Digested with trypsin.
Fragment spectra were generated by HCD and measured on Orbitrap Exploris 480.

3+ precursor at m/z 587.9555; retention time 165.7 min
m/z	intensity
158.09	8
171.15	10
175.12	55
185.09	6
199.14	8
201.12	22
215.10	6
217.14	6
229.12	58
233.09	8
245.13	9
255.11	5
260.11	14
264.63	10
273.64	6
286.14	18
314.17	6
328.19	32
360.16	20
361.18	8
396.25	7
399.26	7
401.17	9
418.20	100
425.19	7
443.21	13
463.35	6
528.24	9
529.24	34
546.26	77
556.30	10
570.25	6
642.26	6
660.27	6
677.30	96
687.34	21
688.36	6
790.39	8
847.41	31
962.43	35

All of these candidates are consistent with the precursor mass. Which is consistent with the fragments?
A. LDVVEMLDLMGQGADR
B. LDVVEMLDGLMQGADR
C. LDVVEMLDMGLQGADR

B fits best. b and y ions matched: 11 for A, 13 for B and 11 for C.

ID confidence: 0.99
Matched peaks: {"y4": 418.20, "y6": 677.30, "y5": 546.26, "b2": 229.12, "y1": 175.12, "y9": 962.43, "y5-NH3": 529.24, "b3": 328.19, "y8": 847.41, "a2": 201.12, "b6": 687.34, "int. VEM": 360.16, "int. LDG": 286.14, "int. MQ": 260.11, "int. DVVE": 443.21, "int. VV-CO": 171.15, "b5": 556.30, "y5-H2O^2": 264.63, "y4-NH3": 401.17, "int. ML": 245.13, "y5-H2O": 528.24, "int. VV": 199.14, "y3": 361.18, "y7": 790.39, "y1-NH3": 158.09, "int. DV": 215.10, "int. ML-CO": 217.14, "y5^2": 273.64, "y6-NH3": 660.27, "int. DVV": 314.17}